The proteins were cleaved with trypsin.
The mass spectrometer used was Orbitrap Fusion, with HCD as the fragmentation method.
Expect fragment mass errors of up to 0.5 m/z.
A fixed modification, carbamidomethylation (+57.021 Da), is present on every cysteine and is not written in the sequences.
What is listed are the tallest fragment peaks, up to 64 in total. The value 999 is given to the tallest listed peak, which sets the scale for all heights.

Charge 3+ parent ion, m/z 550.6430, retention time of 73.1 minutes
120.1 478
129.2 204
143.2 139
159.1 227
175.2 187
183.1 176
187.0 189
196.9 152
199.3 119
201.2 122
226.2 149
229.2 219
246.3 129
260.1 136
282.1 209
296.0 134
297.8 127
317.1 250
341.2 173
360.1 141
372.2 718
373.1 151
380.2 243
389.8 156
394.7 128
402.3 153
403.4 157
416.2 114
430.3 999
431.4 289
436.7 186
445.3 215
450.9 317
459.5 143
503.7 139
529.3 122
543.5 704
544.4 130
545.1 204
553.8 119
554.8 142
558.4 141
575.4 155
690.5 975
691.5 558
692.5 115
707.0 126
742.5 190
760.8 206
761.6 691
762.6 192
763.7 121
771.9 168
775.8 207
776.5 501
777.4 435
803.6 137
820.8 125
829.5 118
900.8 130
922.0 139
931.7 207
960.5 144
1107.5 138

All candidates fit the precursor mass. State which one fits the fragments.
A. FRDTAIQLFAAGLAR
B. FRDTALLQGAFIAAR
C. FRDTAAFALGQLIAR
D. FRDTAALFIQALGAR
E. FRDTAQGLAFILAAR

E = FRDTAQGLAFILAAR. b and y ions matched to peaks: 5 for A, 6 for B, 3 for C, 5 for D and 16 for E.

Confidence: secure, 99%
Peaks accounted for: 120.1 is imm F, 175.2 is y(1), 246.3 is y(2), 430.3 is y(4), 431.4 is y(4)+i, 445.3 is b(8)²⁺, 543.5 is y(5), 544.4 is y(5)+i, 690.5 is y(6), 691.5 is y(6)+i, 761.6 is y(7), 762.6 is y(7)+i, 776.5 is b(7), 931.7 is y(9), 960.5 is b(9)